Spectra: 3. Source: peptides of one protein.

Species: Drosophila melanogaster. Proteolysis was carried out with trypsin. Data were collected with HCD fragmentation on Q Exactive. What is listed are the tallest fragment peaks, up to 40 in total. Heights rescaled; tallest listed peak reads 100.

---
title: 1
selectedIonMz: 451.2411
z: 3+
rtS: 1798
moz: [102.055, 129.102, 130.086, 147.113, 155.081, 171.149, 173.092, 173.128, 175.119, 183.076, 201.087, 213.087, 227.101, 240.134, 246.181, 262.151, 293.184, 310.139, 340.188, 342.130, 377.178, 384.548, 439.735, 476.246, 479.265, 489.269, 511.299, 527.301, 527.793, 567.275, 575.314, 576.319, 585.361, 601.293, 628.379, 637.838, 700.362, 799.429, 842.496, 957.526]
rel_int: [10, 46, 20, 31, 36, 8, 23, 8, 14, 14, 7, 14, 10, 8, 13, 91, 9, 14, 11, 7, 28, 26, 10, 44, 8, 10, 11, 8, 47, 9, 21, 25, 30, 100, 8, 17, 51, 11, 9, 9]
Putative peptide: EAPPN(deam)EKPEIVK
ID confidence: high, 99%
Fragment ions: y1 147.11, y2 246.18, y5 585.36, y5^2 293.18, y7 842.50, y8 957.53, y8^2 479.27, y9^2 527.79, y10^2 576.32, y10^3 384.55, b2 201.09, y1-H2O 129.10, y1-NH3 130.09, b2-H2O 183.08, b4-H2O 377.18, a1 102.06, a2 173.09, int. PPN(deam) 310.14, int. PEI 340.19, int. PN(deam)E 342.13, int. PPN(deam)EK 567.28

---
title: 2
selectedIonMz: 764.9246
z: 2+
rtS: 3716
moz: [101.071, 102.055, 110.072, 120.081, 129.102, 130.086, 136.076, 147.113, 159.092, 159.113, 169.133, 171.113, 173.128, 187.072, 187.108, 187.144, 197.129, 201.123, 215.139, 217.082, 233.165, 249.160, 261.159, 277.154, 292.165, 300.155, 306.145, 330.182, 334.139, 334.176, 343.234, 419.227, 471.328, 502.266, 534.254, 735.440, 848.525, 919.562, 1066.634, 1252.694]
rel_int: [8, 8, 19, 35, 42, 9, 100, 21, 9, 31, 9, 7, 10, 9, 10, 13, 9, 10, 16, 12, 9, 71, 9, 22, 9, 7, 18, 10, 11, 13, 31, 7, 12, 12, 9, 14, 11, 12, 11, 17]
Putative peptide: YLGEFALTYKPVK
ID confidence: high, 99%
Fragment ions: y1 147.11, y3 343.23, y4 471.33, y6 735.44, y7 848.53, y8 919.56, y9 1066.63, y11 1252.69, b2 277.15, b3 334.18, y1-H2O 129.10, y1-NH3 130.09, a2 249.16, int. PV-CO 169.13, int. LG 171.11, int. GE 187.07, int. LT-CO 187.14, int. PV 197.13, int. LT 215.14, int. YK 292.17, int. LGE 300.16, int. GEF 334.14, imm E 102.06, imm F 120.08, imm Y 136.08

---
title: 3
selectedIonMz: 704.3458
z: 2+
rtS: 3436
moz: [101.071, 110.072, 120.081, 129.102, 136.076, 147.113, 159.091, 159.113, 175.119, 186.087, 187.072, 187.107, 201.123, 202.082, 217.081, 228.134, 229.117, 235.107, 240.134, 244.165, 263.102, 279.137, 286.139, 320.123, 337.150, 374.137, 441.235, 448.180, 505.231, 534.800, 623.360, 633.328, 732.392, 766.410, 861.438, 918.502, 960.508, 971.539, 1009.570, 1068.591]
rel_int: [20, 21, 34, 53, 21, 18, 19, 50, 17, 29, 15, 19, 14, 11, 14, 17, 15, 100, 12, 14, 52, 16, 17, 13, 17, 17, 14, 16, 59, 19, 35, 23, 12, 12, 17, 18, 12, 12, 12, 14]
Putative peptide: DFGQVEVKPEM(ox)I
ID confidence: high, 99%
Fragment ions: y2 279.14, y4 505.23, y5 633.33, y6 732.39, y7 861.44, y8 960.51, b2 263.10, b3 320.12, b4 448.18, y4-CH4SO 441.24, a2 235.11, int. PEM(ox) 374.14, imm Q 101.07, imm F 120.08

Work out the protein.
40S ribosomal protein S15 (RpS15, Q7JZW2).

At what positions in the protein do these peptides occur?
EAPPNEKPEIVK (69-80), DFGQVEVKPEMI (104-115), YLGEFALTYKPVK (118-130).

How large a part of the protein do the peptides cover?
A total of 37 of 148 residues (25%).